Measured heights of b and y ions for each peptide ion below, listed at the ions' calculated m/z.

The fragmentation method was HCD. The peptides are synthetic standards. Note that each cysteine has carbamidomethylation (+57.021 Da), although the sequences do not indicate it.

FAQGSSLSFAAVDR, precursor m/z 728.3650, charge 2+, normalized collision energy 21
175.119  7.5 (y1)
219.113  15.3 (b2)
290.146  20.9 (y2)
347.171  31.7 (b3)
389.214  14.5 (y3)
404.193  12.3 (b4)
460.251  21.1 (y4)
491.225  12.2 (b5)
531.289  22.3 (y5)
578.257  8.5 (b6)
619.312  100.0 (y12 2+)
654.831  16.5 (y13 2+)
678.357  27.2 (y6)
691.341  14.9 (b7)
765.389  62.3 (y7)
778.373  6.9 (b8)
878.473  25.5 (y8)
925.441  3.5 (b9)
965.505  32.4 (y9)
996.479  5.3 (b10)
1052.537  19.9 (y10)
1109.559  63.3 (y11)
1166.584  4.6 (b12)
1237.617  7.7 (y12)
1281.611  0.8 (b13)
1308.654  0.9 (y13)

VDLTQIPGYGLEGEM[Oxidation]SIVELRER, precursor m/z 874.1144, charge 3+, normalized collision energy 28
175.119  6.1 (y1)
215.103  1.9 (b2)
328.187  45.6 (b3)
429.234  4.2 (b4)
557.293  5.5 (b5)
573.347  3.2 (y4)
667.840  3.0 (y11 2+)
670.377  11.9 (b6)
788.904  2.6 (y13 2+)
817.414  9.3 (y14 2+)
927.457  5.5 (y16 2+)
975.983  100.0 (y17 2+)
1147.078  3.3 (y20 2+)

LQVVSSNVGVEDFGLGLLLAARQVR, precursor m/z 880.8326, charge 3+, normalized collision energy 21
175.119  0.9 (y1)
242.150  100.0 (b2)
341.218  72.8 (b3)
440.287  34.9 (b4)
527.319  8.3 (b5)
614.351  2.6 (b6)
633.904  1.0 (y12 2+)
707.438  3.5 (y13 2+)
728.394  5.1 (b7)
764.952  3.8 (y14 2+)
827.462  22.4 (b8)
829.473  13.0 (y15 2+)
879.007  6.5 (y16 2+)
884.484  2.0 (b9)
907.518  80.0 (y17 2+)
957.052  19.6 (y18 2+)
983.552  1.5 (b10)
1014.073  16.4 (y19 2+)
1057.589  27.6 (y20 2+)
1101.105  77.6 (y21 2+)
1150.640  63.3 (y22 2+)
1200.174  58.3 (y23 2+)

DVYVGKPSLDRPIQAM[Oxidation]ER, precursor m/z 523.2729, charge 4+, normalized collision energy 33
175.119  5.3 (y1)
215.103  17.7 (b2)
304.162  0.6 (y2)
378.166  3.9 (b3)
430.718  0.5 (y7 2+)
476.914  10.0 (y12 3+)
480.263  0.7 (b9 2+)
508.769  6.4 (y8 2+)
519.612  3.3 (y13 3+)
522.234  1.1 (y4)
538.619  5.8 (y14 3+)
566.282  2.3 (y9 2+)
571.642  11.1 (y15 3+)
622.824  2.8 (y10 2+)
625.996  29.1 (y16 3+)
662.351  1.0 (b6)
666.340  7.3 (y11 2+)
714.867  100.0 (y12 2+)
763.377  0.5 (y6)
778.914  1.3 (y13 2+)
807.425  28.7 (y14 2+)
856.959  1.5 (y15 2+)
860.429  1.5 (y7)

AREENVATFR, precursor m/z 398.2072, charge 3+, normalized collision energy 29
175.119  19.8 (y1)
212.121  2.0 (y3 2+)
228.146  4.2 (b2)
243.619  1.0 (b4 2+)
247.640  1.1 (y4 2+)
300.640  4.3 (b5 2+)
322.187  14.1 (y2)
350.175  1.3 (b6 2+)
357.188  4.7 (b3)
423.235  64.7 (y3)
486.231  24.1 (b4)
494.272  72.7 (y4)
561.289  1.0 (y9 2+)
593.341  4.5 (y5)
600.274  100.0 (b5)
699.342  17.8 (b6)
770.379  1.3 (b7)

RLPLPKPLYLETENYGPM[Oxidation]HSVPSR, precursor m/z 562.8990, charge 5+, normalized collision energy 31
175.119  10.9 (y1)
180.106  2.2 (y3 2+)
262.151  3.3 (y2)
270.192  29.5 (b2)
309.489  2.7 (y8 3+)
341.685  6.8 (y6 2+)
359.204  25.7 (y3)
367.245  2.3 (b3)
382.850  5.4 (y10 3+)
401.769  2.3 (b7 2+)
415.203  2.8 (y7 2+)
458.311  20.2 (b8 2+)
463.729  34.2 (y8 2+)
474.622  3.3 (b12 3+)
480.329  100.0 (b4)
492.240  81.9 (y9 2+)
539.842  52.0 (b9 2+)
545.304  26.2 (y5)
573.772  44.9 (y10 2+)
577.382  4.8 (b5)
596.384  32.9 (b10 2+)
630.793  45.6 (y11 2+)
660.906  24.8 (b11 2+)
682.363  21.2 (y6)
695.314  14.6 (y12 2+)
705.477  19.4 (b6)
711.429  7.7 (b12 2+)
745.838  18.1 (y13 2+)
775.951  4.2 (b13 2+)
810.360  3.8 (y14 2+)
832.972  8.0 (b14 2+)
926.451  3.4 (y8)
983.473  5.2 (y9)